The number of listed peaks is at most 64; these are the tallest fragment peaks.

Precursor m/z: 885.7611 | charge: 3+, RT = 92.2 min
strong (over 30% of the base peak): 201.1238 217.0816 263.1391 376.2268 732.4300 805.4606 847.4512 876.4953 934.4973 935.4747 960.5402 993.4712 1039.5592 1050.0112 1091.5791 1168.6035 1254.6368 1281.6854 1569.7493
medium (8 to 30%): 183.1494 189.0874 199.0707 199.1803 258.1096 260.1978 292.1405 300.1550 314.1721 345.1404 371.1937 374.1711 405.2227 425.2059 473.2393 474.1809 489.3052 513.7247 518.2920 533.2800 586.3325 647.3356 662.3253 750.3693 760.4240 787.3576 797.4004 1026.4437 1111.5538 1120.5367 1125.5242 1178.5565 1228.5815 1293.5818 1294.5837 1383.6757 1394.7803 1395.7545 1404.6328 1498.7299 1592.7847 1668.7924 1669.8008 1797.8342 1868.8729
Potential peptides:
#1 SISEQELAEVADEYMLSLEENKK - very high
PTMs: none | Bonds covered: 14 of 22 | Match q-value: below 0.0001 | Protein: Lysine-specific demethylase 4A (Kdm4a, Q8BW72) | Order not fixed by the main ion series: S1-I2, S3-L7, E20-K23
Fragment annotation: 201.1238 = b(2); 300.1550 = internal-AEV; 314.1721 = internal-ELA; 345.1404 = internal-SEQ; 371.1937 = internal-QEL; 474.1809 = internal-SEQE; 518.2920 = y(4); 647.3356 = y(5); 760.4240 = y(6); 847.4512 = y(7); 960.5402 = y(8); 1091.5791 = y(9); 1254.6368 = y(10); 1383.6757 = y(11); 1498.7299 = y(12); 1569.7493 = y(13); 1668.7924 = y(14); 1669.8008 = y(14) isotope; 1797.8342 = y(15); 1868.8729 = y(16)

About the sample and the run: Taxon: Mus musculus. Experimental condition: material: nuclear extract; extract: GFP-trap immunoprecipitate. The protein sample was treated with trypsin for digestion. The instrument in this experiment was Q Exactive HF-X; ions were fragmented by HCD.